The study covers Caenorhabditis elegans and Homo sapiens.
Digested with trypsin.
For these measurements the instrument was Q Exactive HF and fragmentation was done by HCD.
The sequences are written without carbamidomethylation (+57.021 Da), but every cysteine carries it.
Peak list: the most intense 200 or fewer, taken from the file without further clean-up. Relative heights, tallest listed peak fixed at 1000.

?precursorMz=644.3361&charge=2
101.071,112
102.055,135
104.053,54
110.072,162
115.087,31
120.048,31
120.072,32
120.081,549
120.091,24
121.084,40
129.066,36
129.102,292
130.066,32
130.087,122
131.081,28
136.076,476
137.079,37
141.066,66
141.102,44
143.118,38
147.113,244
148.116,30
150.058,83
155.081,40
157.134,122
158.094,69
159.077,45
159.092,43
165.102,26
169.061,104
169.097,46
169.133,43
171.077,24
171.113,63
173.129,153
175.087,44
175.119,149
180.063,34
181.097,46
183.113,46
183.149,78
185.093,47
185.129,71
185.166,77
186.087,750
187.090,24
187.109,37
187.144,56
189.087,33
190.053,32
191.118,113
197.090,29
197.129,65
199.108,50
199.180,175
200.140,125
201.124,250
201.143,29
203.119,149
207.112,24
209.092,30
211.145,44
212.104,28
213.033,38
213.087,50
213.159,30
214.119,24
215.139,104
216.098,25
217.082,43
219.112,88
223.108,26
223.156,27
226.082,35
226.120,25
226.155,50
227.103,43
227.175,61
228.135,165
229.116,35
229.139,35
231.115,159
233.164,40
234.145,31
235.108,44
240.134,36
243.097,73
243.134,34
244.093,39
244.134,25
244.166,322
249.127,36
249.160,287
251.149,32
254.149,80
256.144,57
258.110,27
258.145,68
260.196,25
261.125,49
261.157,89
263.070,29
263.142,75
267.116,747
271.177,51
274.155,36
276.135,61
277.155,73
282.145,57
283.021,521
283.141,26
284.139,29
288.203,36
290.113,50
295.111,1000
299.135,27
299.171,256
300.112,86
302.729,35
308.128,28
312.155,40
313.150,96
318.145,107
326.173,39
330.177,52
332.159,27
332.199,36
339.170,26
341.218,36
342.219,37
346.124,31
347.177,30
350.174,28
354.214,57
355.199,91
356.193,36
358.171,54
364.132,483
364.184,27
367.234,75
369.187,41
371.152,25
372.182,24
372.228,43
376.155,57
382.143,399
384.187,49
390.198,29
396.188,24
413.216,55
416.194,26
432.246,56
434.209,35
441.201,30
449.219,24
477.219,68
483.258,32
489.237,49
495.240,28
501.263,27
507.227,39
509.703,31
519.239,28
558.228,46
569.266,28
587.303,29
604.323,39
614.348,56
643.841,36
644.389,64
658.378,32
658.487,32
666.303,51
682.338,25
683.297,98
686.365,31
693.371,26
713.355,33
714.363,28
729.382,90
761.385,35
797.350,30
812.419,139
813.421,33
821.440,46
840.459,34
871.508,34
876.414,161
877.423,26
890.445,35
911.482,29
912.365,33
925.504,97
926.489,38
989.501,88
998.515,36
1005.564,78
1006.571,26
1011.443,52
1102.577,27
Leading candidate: ANLLM[Oxidation]DLEQPK
Probability correct: 99%
Precursor error: +2.8 ppm
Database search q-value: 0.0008
Protein's organism: Caenorhabditis elegans
Stretches of unproven order: A1-N2
Peak identities:
- 147.113: y1 +K
- 244.166: y2 +P
- 372.228: y3 +Q
- 501.263: y4 +E
- 614.348: y5 +L
- 729.382: y6 +D
- 876.414: y7 +M[Oxidation]
- 989.501: y8 +L
- 1102.577: y9 +L
- 186.087: b2 +AN
- 299.171: b3 +L
- 129.102: y1-H2O
- 130.087: y1-NH3
- 226.155: y2-H2O
- 354.214: y3-H2O
- 355.199: y3-NH3
- 483.258: y4-H2O
- 812.419: y7-CH4SO
- 925.504: y8-CH4SO
- 169.061: b2-NH3
- 282.145: b3-NH3
- 158.094: a2
- 271.177: a3
- 101.071: imm Q
- 102.055: imm E
- 104.053: imm M
- 148.116: y1 M+1
- 187.090: b2 M+1
- 813.421: y7-CH4SO M+1
- 877.423: y7 M+1